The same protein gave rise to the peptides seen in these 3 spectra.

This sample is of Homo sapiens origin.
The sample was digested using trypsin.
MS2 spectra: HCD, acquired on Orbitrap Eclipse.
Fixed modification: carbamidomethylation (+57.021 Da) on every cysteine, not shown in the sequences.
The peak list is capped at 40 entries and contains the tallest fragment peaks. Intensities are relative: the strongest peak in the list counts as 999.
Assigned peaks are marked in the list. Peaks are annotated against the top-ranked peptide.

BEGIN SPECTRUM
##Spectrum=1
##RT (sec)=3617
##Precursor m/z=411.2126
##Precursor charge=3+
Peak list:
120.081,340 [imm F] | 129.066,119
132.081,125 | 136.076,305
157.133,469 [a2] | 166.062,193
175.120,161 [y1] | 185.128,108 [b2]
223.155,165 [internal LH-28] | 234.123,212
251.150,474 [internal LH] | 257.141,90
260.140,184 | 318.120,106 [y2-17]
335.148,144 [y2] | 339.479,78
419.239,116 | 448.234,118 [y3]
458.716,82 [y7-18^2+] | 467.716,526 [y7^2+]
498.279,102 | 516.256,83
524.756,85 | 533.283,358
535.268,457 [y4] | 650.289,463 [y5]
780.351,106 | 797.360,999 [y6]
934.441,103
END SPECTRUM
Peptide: ALLHFN(deam)SICR (0.99)

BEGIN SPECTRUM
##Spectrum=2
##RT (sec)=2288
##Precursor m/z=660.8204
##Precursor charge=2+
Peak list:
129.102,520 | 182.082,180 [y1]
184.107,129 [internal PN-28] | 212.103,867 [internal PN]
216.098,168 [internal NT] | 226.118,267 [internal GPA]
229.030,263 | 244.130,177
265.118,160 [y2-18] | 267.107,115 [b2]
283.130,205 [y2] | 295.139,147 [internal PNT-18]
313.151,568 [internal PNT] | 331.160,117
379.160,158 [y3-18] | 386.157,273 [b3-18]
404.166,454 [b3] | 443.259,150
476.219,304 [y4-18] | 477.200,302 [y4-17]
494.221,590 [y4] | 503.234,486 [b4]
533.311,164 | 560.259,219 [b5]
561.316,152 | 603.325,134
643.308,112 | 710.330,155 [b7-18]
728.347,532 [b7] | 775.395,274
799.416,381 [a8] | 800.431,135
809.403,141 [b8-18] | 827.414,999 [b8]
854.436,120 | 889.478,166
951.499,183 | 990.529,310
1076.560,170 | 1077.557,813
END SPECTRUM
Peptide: EHHVGPAVPNTY (0.99)

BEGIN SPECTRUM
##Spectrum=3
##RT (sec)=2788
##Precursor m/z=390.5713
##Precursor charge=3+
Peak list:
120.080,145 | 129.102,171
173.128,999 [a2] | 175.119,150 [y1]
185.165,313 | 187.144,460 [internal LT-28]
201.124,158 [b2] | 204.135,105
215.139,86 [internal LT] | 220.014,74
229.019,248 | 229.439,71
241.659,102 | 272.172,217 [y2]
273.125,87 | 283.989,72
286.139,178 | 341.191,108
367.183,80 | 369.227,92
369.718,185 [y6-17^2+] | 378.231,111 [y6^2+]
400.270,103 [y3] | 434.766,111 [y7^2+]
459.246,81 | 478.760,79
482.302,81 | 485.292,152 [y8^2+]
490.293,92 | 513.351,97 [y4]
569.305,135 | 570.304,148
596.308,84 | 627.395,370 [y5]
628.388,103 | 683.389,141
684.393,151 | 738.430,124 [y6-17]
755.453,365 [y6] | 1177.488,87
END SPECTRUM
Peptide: SLTLQNLKPR (0.99)

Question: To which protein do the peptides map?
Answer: F-box only protein 41 (FBXO41, Q8TF61).

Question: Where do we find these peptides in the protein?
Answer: EHHVGPAVPNTY (379-390), SLTLQNLKPR (616-625), ALLHFNSICR (811-820).

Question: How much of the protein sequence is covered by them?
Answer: 32 of 875 residues; coverage 4%.